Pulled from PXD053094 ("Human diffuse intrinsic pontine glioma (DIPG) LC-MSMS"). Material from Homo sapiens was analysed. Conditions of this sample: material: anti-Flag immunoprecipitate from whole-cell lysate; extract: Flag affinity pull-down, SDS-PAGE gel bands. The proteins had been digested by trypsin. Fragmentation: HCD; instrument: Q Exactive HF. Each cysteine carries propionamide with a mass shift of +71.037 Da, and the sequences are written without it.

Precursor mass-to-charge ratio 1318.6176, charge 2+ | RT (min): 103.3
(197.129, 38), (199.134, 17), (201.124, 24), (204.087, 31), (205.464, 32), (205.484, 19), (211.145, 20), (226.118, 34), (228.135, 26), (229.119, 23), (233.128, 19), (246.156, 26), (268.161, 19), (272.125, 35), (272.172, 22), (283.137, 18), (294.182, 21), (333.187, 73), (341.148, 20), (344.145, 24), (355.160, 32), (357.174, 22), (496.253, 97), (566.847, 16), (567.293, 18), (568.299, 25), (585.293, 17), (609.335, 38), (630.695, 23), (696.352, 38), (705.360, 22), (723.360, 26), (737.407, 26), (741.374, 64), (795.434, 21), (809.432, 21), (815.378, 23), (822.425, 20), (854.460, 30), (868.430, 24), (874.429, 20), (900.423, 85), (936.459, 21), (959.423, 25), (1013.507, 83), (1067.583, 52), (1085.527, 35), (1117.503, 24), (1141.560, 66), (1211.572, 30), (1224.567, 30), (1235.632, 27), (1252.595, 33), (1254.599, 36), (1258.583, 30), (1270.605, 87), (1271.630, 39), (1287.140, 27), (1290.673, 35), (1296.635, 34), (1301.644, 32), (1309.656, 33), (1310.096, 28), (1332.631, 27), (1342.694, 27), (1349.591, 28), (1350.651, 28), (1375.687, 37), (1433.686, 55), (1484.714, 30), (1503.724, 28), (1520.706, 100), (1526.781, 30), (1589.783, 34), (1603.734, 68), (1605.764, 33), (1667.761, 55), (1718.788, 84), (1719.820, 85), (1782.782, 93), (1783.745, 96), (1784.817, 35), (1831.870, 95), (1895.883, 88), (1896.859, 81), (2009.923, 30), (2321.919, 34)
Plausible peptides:
  GVDLDQLLDM[Oxidation]SYEQLM[Dioxidation]QLYSAR (0.90)
Modifications: oxidation on M10 and dioxidation on M16
Formula: C112H178N28O41S2
Calculated mass: 2635.2146 Da
Precursor mass error: +2.3 ppm
Cleavages seen: 15 of 21
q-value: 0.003
Protein: Small ribosomal subunit protein uS19 (RPS15, P62841)
Position in protein: 19-40
Precursor neutral mass: 2635.221 Da
Peak assignments: 201.124 [int. DL-CO], 229.119 [int. DL], 246.156 [y2], 272.125 [b3], 333.187 [y3], 344.145 [int. DLD], 357.174 [int. LDQ], 496.253 [y4], 609.335 [y5], 723.360 [b7-H2O], 737.407 [y6], 741.374 [b7], 854.460 [b8], 900.423 [y7], 1013.507 [y8], 1117.503 [y18-H2O(2+)], 1141.560 [y9], 1252.595 [y10-H2O], 1270.605 [y10], 1310.096 [p-NH3(2+)], 1349.591 [b12-NH3], 1433.686 [y11], 1520.706 [y12], 1603.734 [y13-CH4SO], 1667.761 [y13], 1718.788 [b15-H2O], 1782.782 [y14], 1895.883 [y15]